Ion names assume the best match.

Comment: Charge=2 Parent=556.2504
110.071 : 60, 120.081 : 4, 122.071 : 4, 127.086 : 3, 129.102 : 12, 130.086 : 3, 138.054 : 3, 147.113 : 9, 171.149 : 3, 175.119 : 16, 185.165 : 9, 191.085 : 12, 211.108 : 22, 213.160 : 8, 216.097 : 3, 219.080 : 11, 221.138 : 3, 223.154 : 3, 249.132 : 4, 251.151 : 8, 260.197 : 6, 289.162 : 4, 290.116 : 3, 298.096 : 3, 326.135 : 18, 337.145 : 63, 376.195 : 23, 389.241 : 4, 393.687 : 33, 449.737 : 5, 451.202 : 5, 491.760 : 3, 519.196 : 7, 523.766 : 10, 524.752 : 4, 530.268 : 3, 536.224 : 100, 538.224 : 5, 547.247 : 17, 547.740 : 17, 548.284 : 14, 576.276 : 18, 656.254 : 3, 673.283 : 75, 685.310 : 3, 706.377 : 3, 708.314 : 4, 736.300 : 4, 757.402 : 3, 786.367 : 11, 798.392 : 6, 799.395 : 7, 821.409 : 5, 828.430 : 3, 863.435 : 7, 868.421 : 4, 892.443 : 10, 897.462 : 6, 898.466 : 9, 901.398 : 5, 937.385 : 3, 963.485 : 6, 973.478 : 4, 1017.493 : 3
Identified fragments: 110.071 (Imm-H) | 175.119 (y1) | 211.108 (b2) | 223.154 (int LH-CO) | 251.151 (int LH) | 289.162 (y2) | 298.096 (int HC(cam)) | 326.135 (b3) | 337.145 (y5(2+)) | 376.195 (y3) | 393.687 (y6(2+)) | 451.202 (y7(2+)) | 519.196 (y4-NH3) | 536.224 (y4) | 547.247 (prec-H2O(2+)) | 547.740 (prec-NH3(2+)) | 548.284 (a5) | 576.276 (b5) | 656.254 (y5-NH3) | 673.283 (y5) | 786.367 (y6) | 901.398 (y7) | 937.385 (b8)
Candidate sequences: {"LN(-nh3)DLHC(cam)SNR": "75%", "anything else": "25%"}
Neutral mass: 1110.486 Da

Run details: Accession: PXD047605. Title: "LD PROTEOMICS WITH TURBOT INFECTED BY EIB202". Taxonomy: Scophthalmus maximus. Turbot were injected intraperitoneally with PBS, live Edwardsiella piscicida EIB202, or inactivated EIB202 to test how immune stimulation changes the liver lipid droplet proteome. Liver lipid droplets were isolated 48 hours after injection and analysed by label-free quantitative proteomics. The sample: material: liver lipid droplets; time: 48 hours post-injection; treatment: PBS injection (control). Proteins were proteolysed with trypsin. MS2 spectra: HCD, acquired on Q Exactive HF.